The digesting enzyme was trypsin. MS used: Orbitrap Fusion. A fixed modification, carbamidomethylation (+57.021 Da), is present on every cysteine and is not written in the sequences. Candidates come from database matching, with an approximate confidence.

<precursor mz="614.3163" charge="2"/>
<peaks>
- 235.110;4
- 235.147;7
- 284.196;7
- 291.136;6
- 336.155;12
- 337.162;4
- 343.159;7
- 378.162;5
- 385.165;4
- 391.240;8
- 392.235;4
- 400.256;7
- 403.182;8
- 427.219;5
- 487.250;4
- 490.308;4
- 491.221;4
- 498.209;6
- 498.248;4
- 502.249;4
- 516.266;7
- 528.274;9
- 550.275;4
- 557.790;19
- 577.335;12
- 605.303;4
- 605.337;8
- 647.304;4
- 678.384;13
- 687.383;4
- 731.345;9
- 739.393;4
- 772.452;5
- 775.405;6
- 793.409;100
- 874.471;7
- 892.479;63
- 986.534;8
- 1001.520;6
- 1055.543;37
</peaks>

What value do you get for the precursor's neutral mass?
From (m/z − 1.00728) × 2 we get 1226.618 Da.

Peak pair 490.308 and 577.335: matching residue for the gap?
Measured gap 87.027 versus residue mass 87.032: a match to serine (S).

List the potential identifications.
TAYVDTSVLMK
Certainty: confident, 99%

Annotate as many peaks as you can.
336.155 (b3) | 378.162 (int(YVD)) | 391.240 (y3) | 403.182 (int(VDTS)) | 490.308 (y4) | 528.274 (y9 2+) | 577.335 (y5) | 678.384 (y6) | 775.405 (y7-H2O) | 793.409 (y7) | 874.471 (y8-H2O) | 892.479 (y8) | 1055.543 (y9)

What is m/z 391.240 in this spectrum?
The ion observed at m/z 391.240 is y3. It represents the last 3 residues (LMK), charge 1+.

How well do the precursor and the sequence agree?
theoretical_mz=614.3181; error=-3.0 ppm.

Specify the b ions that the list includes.
b3.